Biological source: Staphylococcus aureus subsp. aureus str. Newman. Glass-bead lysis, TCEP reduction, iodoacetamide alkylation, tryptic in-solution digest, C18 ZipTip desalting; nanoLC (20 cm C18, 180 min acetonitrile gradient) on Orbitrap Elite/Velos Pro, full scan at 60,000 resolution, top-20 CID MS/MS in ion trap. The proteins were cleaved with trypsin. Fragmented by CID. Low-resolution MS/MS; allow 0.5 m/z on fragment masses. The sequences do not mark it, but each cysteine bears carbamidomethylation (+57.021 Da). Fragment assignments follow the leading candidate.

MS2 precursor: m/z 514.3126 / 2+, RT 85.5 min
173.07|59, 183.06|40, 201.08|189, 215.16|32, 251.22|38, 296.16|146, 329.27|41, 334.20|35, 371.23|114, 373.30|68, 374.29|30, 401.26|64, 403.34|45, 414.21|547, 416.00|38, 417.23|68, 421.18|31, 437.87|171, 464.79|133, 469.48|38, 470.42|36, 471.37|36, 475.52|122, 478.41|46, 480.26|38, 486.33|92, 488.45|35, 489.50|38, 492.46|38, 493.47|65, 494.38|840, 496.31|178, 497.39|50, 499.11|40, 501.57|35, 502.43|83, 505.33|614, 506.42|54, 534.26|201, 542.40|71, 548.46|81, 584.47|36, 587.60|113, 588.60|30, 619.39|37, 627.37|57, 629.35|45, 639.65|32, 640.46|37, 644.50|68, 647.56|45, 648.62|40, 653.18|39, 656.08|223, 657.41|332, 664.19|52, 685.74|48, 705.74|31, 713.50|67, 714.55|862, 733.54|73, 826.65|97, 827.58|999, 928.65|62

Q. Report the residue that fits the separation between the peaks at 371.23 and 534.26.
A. Gap of 163.03 observed, consistent with residue mass 163.06 for tyrosine (Y).

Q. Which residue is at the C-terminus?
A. R, arginine.

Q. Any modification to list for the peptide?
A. Yes. The peptide carries the following: a heavy SILAC label on R9.

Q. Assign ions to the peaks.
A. 494.38 -> y4, 657.41 -> y5, 714.55 -> y6, 827.58 -> y7, 414.21 -> y7++, 928.65 -> y8, 464.79 -> y8++, 201.08 -> b2, 371.23 -> b4, 534.26 -> b5, 640.46 -> y5-NH3, 183.06 -> b2-H2O, 296.16 -> b3-H2O, 173.07 -> a2, 505.33 -> precursor-H2O++

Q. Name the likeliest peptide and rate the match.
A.
1. VTLGYPLVR[Label:13C(6)15N(4)] (very high, 99%)

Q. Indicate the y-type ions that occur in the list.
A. y4, y5, y6, y7 and y8.

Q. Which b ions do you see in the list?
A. b2, b4 and b5.

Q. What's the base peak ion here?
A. You are looking at y7 at m/z 827.58, which corresponds to the last 7 residues (LGYPLVR), charge 1+.